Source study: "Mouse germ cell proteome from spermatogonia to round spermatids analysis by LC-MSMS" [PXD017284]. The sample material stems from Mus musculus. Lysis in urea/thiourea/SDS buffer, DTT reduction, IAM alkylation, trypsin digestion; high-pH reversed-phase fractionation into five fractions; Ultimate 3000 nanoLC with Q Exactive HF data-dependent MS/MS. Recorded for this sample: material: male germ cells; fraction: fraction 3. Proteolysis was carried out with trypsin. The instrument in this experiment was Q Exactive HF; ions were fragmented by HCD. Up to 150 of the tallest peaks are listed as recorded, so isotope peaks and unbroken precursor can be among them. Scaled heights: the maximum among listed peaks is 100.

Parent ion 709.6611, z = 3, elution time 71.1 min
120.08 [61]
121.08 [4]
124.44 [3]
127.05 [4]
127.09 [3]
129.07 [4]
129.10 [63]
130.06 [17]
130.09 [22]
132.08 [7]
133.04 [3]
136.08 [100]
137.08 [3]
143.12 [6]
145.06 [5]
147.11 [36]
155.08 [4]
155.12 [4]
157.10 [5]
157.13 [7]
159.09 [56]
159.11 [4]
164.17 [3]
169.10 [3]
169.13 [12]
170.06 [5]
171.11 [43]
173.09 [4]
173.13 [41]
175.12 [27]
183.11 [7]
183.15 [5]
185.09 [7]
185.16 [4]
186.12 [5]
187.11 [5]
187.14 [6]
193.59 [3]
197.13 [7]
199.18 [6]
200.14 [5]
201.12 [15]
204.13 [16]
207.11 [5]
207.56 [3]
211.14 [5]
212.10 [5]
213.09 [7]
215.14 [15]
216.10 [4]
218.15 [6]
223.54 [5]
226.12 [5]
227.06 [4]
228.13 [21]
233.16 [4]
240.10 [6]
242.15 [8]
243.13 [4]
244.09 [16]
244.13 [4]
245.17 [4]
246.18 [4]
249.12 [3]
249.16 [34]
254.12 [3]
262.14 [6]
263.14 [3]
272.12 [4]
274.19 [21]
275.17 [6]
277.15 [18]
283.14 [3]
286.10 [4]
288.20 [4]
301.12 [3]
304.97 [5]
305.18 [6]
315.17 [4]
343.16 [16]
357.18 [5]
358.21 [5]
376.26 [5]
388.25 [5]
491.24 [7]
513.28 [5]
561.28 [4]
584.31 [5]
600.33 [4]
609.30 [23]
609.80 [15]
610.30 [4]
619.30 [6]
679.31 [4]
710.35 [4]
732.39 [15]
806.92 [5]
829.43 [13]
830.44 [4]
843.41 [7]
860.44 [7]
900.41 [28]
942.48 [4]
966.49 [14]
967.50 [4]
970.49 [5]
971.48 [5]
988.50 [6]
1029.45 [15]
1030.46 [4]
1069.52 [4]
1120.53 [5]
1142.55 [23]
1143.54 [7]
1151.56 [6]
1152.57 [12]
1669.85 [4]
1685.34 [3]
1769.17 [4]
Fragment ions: y1 +K at 147.11, y2 +A at 218.15, y3 +S at 305.18, y5 +DA at 491.24, y6 +Q at 619.30, y7 +L at 732.39, y8 +Q at 860.44, y9 +Q at 988.50, y10 +Y at 1151.56, b2 +VQ at 228.13, b3 +D at 343.16, y1-H2O at 129.10, y1-NH3 at 130.09, y2-NH3 at 201.12, y4-H2O at 358.21, y9-H2O at 970.49, y9-NH3 at 971.48, a2 at 200.14, a3 at 315.17, int. LQD at 357.18, immonium Y at 136.08, immonium W at 159.09, immonium Y 13C at 137.08
Possible identities:
1. VQDSTMQWYQQLQDASAK | 0.99
PTMs: none
Calculated mass: 2125.9739 Da
Mass error: -5.8 ppm
Neutral mass: 2125.961 Da
Residues the ladder does not order: V1-Q2, S4-W8, D14-A15